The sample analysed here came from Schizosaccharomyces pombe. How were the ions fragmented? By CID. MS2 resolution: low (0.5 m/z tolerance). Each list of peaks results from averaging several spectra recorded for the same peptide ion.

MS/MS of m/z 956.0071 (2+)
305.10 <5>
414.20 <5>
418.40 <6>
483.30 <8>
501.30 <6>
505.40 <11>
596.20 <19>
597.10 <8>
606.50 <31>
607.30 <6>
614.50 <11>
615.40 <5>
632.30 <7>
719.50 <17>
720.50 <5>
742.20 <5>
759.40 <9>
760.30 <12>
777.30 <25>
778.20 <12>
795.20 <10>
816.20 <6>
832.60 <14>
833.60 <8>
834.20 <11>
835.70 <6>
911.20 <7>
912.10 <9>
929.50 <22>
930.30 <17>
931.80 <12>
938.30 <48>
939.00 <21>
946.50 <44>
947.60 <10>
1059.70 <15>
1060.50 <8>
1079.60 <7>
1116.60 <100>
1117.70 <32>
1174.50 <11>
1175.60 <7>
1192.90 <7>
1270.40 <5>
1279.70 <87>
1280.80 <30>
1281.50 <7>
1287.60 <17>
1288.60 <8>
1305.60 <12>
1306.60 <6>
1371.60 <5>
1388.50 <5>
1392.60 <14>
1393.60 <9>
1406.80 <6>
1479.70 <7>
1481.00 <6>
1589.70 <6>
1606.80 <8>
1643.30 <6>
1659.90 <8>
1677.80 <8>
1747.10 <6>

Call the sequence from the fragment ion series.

Precursor record: m/z 956.0071 | charge 2+ | neutral mass 1910.000 Da.

y ions: C-terminus first, starting mass water plus a proton (19.018):
y(n) 305.10: +286.08 = a stretch that the mass alone does not identify
y(n) 418.40: +113.30 = L/I
y(n) 505.40: +87.00 = S
y(n) 606.50: +101.10 = T
y(n) 719.50: +113.00 = L/I
y(n) 832.60: +113.10 = L/I
y(n) 946.50: +113.90 = N
y(n) 1059.70: +113.20 = L/I
y(n) 1116.60: +56.90 = G
y(n) 1279.70: +163.10 = Y
y(n) 1392.60: +112.90 = L/I
y(n) 1479.70: +87.10 = S
Subtract the last y ion from the whole peptide (MH+): 431.31 = a stretch that the mass alone does not identify

b ions read from the N-terminal end; the starting point is a proton (1.007):
b(n) 632.30: +631.29 = a stretch that the mass alone does not identify
b(n) 795.20: +162.90 = Y
b(n) 1079.60: +284.40 = possibly F + H, or H + M(+15.99), or K/Q + R
b(n) 1305.60: +226.00 = possibly E + P, or L/I + L/I
b(n) 1406.80: +101.20 = T
b(n) 1606.80: +200.00 = possibly A + E, or C + P, or L/I + S, or T + V
b(n) 1677.80: +71.00 = A
End of the b ladder to MH+ - H2O: 215.20 = possibly K/Q + S, or N + T

What the steps support is <431.31>SLYGLNLLTSLA<215.20>; they leave the rest open. L stands for leucine or isoleucine, which have the same mass.

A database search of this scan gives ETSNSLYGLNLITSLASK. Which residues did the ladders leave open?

ETSN weighs 431.165, for the gap of 431.31.
SK weighs 215.127, for the gap of 215.20.
Peptide mass: 1910.000 Da (calculated).

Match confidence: 0.99
Peak identities: 305.10 y3, 414.20 b4-H2O, 418.40 y4, 501.30 b5-H2O, 505.40 y5, 606.50 y6, 632.30 b6, 719.50 y7, 720.50 y7 iso1, 777.30 b7-H2O, 795.20 b7, 832.60 y8, 833.60 y8 iso1, 834.20 b8-H2O, 929.50 y9-NH3, 946.50 y9, 947.60 y9 iso1, 1059.70 y10, 1060.50 y10 iso1, 1079.60 b10, 1116.60 y11, 1117.70 y11 iso1, 1174.50 b11-H2O, 1279.70 y12, 1280.80 y12 iso1, 1287.60 b12-H2O, 1305.60 b12, 1306.60 b12 iso1, 1392.60 y13, 1393.60 y13 iso1, 1406.80 b13, 1479.70 y14, 1589.70 b15-NH3, 1606.80 b15, 1659.90 b16-H2O, 1677.80 b16, 1747.10 b17-H2O